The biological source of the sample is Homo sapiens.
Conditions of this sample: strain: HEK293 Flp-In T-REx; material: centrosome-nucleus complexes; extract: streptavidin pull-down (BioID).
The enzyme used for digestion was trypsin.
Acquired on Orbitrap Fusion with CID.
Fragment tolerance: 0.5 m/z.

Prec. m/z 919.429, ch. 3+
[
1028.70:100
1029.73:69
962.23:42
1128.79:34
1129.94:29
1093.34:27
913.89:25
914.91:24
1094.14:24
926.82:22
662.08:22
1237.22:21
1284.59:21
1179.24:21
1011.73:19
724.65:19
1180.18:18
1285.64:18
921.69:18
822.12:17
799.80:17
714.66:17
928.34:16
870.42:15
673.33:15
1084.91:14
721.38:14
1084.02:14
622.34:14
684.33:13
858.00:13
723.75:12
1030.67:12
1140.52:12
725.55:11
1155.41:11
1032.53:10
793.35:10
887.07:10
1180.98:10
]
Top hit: SVVNTAEPDADEEETHPVDLSSLSSK
Conf.: fairly confident, 90%
Chemical formula: C114H182N30O49
Backbone bonds with an ion: 7 of 25
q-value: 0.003
Protein: Bromodomain-containing protein 9 (BRD9, Q9H8M2)
Location: 337-362
Fragment annotation: 684.33 [b7-NH3] | 721.38 [y7] | 887.07 [y16²⁺] | 1028.70 [y19²⁺] | 1032.53 [y10] | 1093.34 [y20²⁺] | 1128.79 [y21²⁺] | 1179.24 [y22²⁺]